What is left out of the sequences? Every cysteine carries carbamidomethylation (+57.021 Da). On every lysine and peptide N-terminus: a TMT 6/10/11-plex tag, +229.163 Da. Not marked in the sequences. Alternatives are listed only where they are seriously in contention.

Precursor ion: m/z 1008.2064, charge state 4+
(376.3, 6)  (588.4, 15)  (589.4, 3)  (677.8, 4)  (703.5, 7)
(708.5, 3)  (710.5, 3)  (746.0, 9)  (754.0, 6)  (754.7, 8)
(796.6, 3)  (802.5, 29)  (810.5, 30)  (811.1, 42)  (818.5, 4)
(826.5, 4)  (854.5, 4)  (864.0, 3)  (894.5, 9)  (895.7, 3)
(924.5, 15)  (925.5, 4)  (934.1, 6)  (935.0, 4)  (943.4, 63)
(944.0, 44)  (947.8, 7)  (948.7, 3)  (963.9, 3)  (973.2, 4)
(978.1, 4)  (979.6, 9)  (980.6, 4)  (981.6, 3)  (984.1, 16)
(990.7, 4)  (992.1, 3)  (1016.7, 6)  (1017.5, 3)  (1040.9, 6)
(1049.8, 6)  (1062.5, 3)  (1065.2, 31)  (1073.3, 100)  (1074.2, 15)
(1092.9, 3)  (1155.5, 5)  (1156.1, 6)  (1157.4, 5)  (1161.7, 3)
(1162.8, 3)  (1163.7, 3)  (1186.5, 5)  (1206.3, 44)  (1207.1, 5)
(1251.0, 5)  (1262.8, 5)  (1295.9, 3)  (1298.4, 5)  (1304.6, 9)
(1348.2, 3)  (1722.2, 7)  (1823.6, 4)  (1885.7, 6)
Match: MLPHAPGVQM(ox)QAIPEDAIPEES(ph)GDEDEDDPDK - possible, 50%; alternatively M(ox)LPHAPGVQMQAIPEDAIPEES(ph)GDEDEDDPDK - possible, 40%
The site of the modification is ambiguous.
Protein match: Histone deacetylase 1 (HDAC1, Q13547)
Explained peaks, taking the likeliest candidate: [(376.3, "y1"), (588.4, "y3"), (703.5, "y4"), (818.5, "y5"), (1062.5, "y7"), (1885.7, "y14"), (943.4, "y14++"), (1092.9, "y17++"), (1206.3, "y19++"), (1262.8, "y20++"), (1298.4, "y21++"), (708.5, "b4"), (754.0, "b12++"), (810.5, "b13++"), (1016.7, "b17++"), (1073.3, "b18++"), (1251.0, "b21++"), (894.5, "y14-H3PO4++"), (984.1, "prec-H3PO4++++"), (589.4, "y3 M+1")]

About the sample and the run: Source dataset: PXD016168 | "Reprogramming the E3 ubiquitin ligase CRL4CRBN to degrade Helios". In terms of species, the sample is from Homo sapiens. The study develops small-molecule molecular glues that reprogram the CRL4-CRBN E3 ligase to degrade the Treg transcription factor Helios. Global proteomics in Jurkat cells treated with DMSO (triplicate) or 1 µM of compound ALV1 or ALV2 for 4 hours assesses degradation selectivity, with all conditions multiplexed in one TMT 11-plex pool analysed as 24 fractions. Recorded for this sample: run type: fraction series; strain: Jurkat; material: cells; health: T-cell acute lymphoblastic leukemia cell line; time: 4 hours; tmt channels: vehicle (DMSO) x3, ALV1 1 µM, ALV2 1 µM; fraction: 24. Digestion enzyme: trypsin. Fragmentation: CID; instrument: Orbitrap Fusion Lumos. Low-resolution MS/MS; allow 0.5 m/z on fragment masses.